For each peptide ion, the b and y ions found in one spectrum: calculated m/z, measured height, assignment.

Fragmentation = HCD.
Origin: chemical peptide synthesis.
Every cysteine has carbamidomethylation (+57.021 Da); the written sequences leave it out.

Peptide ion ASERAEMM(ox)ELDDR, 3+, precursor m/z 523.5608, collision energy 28
159.076 14 b2
175.119 30 y1
290.146 76 y2
322.654 9 b6 2+
388.174 6 b7 2+
397.671 10 y6 2+
405.173 61 y3
461.691 18 b8 2+
463.191 5 y7 2+
515.257 10 b5
518.257 71 y4
526.213 8 b9 2+
641.282 7 y10 2+
644.300 71 b6
647.299 100 y5
705.803 56 y11 2+
749.319 79 y12 2+
775.340 70 b7
794.335 21 y6
922.376 21 b8
1051.418 25 b9

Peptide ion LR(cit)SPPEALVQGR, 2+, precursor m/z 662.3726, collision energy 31
175.119 1 y1
232.140 3 y2
271.176 21 b2
341.182 15 b6 2+
358.208 13 b3
360.199 4 y3
435.246 15 y8 2+
459.267 6 y4
483.772 100 y9 2+
527.288 9 y10 2+
572.352 5 y5
643.389 8 y6
772.431 5 y7
869.484 36 y8
966.537 49 y9
1053.569 79 y10

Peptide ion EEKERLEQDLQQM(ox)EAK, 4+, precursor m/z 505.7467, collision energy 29
147.113 6 y1
218.150 9 y2
311.647 2 y5 2+
347.193 4 y3
375.676 3 y6 2+
386.519 2 b9 3+
457.733 3 b7 2+
494.228 18 y4
521.762 5 b8 2+
579.275 100 b9 2+
622.286 30 y5
635.817 19 b10 2+
699.847 9 b11 2+
750.345 13 y6
763.876 2 b12 2+
914.458 1 b7
1157.543 2 b9

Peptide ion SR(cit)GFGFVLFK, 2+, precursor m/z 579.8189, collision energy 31
147.113 10 y1
245.124 11 b2
294.181 17 y2
302.146 4 b3
407.265 20 y3
429.250 3 y7 2+
506.334 7 y4
653.402 6 y5
710.424 39 y6
857.492 17 y7
914.513 100 y8

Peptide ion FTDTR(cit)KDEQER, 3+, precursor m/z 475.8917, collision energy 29
175.119 16 y1
249.123 34 b2
304.162 7 y2
364.150 3 b3
402.696 33 y6 2+
432.220 23 y3
465.198 3 b4
481.239 11 y7 2+
531.762 30 y8 2+
561.263 28 y4
589.276 80 y9 2+
622.283 18 b5
639.800 86 y10 2+
676.290 60 y5
804.385 100 y6

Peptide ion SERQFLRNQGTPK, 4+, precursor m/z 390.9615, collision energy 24
122.586 4 y2 2+
147.113 13 y1
187.095 4 b3 2+
217.082 15 b2
244.166 78 y2
251.124 11 b4 2+
324.659 5 b5 2+
344.518 2 b8 3+
345.213 11 y3
354.201 3 y9 3+
373.183 15 b3
381.201 2 b6 2+
387.204 23 b9 3+
400.722 32 y7 2+
402.235 10 y4
406.211 5 b10 3+
439.893 4 b11 3+
448.921 100 y11 3+
457.264 87 y8 2+
459.251 5 b7 2+
472.244 6 b12 3+
491.936 89 y12 3+
501.242 26 b4
516.273 41 b8 2+
530.293 3 y5
530.799 43 y9 2+
580.302 12 b9 2+
594.828 8 y10 2+
608.813 34 b10 2+
644.336 2 y6
648.310 13 b5
659.337 6 b11 2+

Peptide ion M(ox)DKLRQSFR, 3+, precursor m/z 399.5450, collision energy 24
175.119 6 y1
263.070 8 b2
322.187 2 y2
330.679 6 b5 2+
347.193 15 y5 2+
394.708 2 b6 2+
403.735 100 y6 2+
409.219 7 y3
467.783 73 y7 2+
511.758 2 b8 2+
525.296 73 y8 2+
537.278 8 y4

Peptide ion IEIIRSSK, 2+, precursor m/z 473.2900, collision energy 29
147.113 8 y1
234.145 1 y2
243.134 56 b2
321.177 2 y3
352.227 21 y6 2+
356.218 4 b3
416.748 22 y7 2+
477.278 11 y4
590.362 32 y5
625.403 2 b5
703.446 100 y6
799.467 7 b7
832.489 61 y7

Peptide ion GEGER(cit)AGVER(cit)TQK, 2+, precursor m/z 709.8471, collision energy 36
147.113 17 y1
187.071 100 b2
244.093 42 b3
275.171 14 y2
373.135 23 b4
376.219 89 y3
445.241 1 y8 2+
533.304 13 y4
662.347 25 y5
761.415 8 y6
818.437 49 y7
889.474 45 y8

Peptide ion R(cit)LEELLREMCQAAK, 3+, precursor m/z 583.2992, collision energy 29
147.113 3 y1
218.150 2 y2
289.187 1 y3
497.234 6 y8 2+
553.776 10 y9 2+
577.276 3 y5
610.318 15 y10 2+
666.326 2 b10 2+
674.839 38 y11 2+
708.317 1 y6
730.355 11 b11 2+
739.361 100 y12 2+
795.903 19 y13 2+
837.359 1 y7

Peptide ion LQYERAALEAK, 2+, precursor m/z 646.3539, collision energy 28
147.113 30 y1
218.150 78 y2
242.150 25 b2
347.193 12 y3
405.213 2 b3
416.719 5 b7 2+
460.277 5 y4
473.261 4 b8 2+
525.783 8 y9 2+
531.314 3 y5
534.256 1 b4
537.783 14 b9 2+
573.301 3 b10 2+
589.812 17 y10 2+
602.351 4 y6
690.357 4 b5
758.452 6 y7
761.394 4 b6
832.431 17 b7
887.495 6 y8
945.515 30 b8
1050.558 37 y9
1074.558 100 b9
1145.595 42 b10
1178.616 3 y10